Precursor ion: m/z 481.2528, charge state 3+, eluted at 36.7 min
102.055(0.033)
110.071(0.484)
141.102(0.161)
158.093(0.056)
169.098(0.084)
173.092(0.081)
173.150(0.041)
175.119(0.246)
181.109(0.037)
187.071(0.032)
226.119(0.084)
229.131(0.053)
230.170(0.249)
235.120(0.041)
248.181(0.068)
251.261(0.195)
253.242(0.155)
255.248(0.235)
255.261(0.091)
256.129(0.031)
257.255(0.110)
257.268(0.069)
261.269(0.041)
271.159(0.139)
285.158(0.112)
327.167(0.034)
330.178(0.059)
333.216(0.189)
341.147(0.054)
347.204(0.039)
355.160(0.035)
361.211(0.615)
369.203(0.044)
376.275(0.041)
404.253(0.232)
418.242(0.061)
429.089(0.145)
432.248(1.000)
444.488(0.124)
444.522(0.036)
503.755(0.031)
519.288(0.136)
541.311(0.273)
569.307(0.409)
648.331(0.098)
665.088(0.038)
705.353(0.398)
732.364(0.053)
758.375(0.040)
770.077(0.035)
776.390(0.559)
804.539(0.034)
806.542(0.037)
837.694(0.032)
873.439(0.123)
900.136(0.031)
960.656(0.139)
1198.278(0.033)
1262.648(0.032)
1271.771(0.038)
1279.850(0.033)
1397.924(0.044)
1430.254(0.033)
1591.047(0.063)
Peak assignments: {"175.119": "y1", "347.204": "y3", "418.242": "y4", "519.288": "y5", "648.331": "y6", "705.353": "y7", "776.390": "y8", "873.439": "y9", "361.211": "b1", "432.248": "b2", "569.307": "b3", "285.158": "b3 2+", "369.203": "b5 2+", "158.093": "y1-NH3", "229.131": "y2-NH3", "330.178": "y3-NH3", "758.375": "y8-H2O", "503.755": "b8-H2O 2+", "333.216": "a1", "404.253": "a2", "541.311": "a3", "141.102": "internal PA-CO", "169.098": "internal PA", "173.092": "internal TA", "187.071": "internal GE", "226.119": "internal PAG", "235.120": "internal HP", "355.160": "internal PAGE", "102.055": "imm(E)", "110.071": "imm(H)", "230.170": "tag ion"}
Candidate peptides:
1. (tmt)-MAHPAGETATAR | 99%
Modified residues: a TMT 6/10/11-plex tag on the N-terminus
Error: +1.3 ppm
Bond coverage: 10 of 11
Species: Cyprinodon variegatus
Measured neutral mass: 1440.737 Da

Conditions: Sampled organism(s): Cyprinodon variegatus. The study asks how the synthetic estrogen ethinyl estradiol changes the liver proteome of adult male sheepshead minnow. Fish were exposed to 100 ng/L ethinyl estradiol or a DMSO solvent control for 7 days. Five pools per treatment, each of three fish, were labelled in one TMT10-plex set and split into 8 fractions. The sample: run type: fraction series; material: liver; sex: male; TMT mix: 5 ethinyl estradiol 100 ng/L pools and 5 solvent control (DMSO) pools; time: 7 days exposure. Proteins were digested with trypsin. Measurements were performed with LTQ Orbitrap Elite as the instrument.